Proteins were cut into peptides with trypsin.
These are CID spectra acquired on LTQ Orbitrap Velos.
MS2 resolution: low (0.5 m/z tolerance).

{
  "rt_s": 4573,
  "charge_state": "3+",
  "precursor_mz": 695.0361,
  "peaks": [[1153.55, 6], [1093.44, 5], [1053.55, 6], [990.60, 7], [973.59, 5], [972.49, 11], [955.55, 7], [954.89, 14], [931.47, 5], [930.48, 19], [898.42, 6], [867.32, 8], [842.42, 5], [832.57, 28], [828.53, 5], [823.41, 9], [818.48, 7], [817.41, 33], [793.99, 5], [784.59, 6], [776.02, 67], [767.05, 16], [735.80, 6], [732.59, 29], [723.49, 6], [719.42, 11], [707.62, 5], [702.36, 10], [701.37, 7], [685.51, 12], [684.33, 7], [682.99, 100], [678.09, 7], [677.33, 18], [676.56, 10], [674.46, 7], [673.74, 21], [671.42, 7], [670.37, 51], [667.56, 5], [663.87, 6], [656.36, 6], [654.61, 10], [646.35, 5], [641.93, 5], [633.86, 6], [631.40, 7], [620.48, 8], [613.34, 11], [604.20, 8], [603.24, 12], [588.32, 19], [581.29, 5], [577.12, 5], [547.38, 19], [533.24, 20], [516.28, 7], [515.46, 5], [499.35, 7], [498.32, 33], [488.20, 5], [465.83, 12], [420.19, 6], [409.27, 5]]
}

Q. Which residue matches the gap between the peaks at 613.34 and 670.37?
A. The separation is 57.03, consistent with glycine (G) at residue mass 57.02.

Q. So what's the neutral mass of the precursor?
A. M = (m/z − 1.00728) × 3 = 2082.086 Da.

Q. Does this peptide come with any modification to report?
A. Yes, namely oxidation on M13.

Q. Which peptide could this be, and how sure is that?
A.
  AANYLSVGTLYLM[Oxidation]GDPLLR | firm

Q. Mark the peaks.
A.
y4	498.32
y5	613.34
y6	670.37
y7	817.41
y8	930.48
y8^2	465.83
y9^2	547.38
y11^2	654.61
y12^2	682.99
y13^2	732.59
y14^2	776.02
y15^2	832.57
b4	420.19
b5	533.24
b7	719.42
b10	990.60
b11	1153.55
b12^2	633.86
b14^2	735.80
b17^2	898.42
b18^2	954.89
y14-H2O^2	767.05
y15-H2O^2	823.41
b6-NH3	603.24
b7-H2O	701.37
b7-NH3	702.36
b10-H2O	972.49
y4 M+1	499.35
y6 M+1	671.42
y7 M+1	818.48
y8 M+1	931.47
b10-H2O M+1	973.59

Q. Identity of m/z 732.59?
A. At m/z 732.59: y13^2, corresponding to the last 13 residues (VGTLYLMGDPLLR), charge 2+.

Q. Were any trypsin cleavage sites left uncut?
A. Zero missed sites.

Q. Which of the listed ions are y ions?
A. y4, y5, y6, y7, y8, y9, y11, y12, y13, y14 and y15.

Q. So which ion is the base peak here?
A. m/z 682.99 = y12^2; the last 12 residues (GTLYLMGDPLLR), charge 2+.